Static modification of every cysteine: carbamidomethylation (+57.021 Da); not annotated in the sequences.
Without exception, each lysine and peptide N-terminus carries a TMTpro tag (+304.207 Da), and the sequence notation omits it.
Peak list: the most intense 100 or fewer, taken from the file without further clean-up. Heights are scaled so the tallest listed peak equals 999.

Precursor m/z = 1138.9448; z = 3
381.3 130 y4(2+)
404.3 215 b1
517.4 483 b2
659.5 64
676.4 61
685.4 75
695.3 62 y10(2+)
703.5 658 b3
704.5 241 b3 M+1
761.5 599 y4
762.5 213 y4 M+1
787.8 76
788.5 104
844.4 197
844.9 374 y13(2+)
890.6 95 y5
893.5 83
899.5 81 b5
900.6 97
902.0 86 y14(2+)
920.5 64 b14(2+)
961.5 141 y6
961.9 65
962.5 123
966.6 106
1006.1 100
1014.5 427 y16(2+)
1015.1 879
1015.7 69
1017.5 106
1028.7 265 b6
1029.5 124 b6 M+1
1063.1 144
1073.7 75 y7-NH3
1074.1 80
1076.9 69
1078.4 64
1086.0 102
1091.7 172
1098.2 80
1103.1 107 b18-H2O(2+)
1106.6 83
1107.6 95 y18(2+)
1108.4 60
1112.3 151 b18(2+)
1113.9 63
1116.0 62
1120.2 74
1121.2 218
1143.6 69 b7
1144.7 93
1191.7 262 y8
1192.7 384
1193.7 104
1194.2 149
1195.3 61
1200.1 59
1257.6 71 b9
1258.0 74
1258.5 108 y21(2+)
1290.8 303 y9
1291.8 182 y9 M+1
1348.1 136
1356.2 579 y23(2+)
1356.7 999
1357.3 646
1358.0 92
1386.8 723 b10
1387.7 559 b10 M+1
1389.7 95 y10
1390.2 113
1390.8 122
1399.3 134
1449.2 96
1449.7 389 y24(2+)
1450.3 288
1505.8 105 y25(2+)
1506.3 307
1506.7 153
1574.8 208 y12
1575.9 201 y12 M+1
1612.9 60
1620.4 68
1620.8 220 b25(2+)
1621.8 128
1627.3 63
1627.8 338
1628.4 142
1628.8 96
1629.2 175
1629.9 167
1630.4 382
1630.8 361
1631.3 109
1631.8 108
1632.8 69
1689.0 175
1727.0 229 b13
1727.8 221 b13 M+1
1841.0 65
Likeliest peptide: VLWPVEDGGEPQDLGQVVTEAEPGKR at M+1
Match confidence: toss-up, 45%
Other possibilities: VLWPVEDGGEPQ[Deamidated]DLGQVVTEAEPGKR, long shot, 20%; VLWPVEDGGEPQDLGQ[Deamidated]VVTEAEPGKR, long shot, 20%
Neutral mass: 3413.813 Da (M+1 peak)

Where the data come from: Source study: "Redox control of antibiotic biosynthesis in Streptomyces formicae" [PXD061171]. The sample under study is from Streptomyces formicae. Cleavage enzyme: trypsin. The fragmentation method was CID, and the measurements were made on Orbitrap Eclipse. MS2 resolution: low (0.5 m/z tolerance).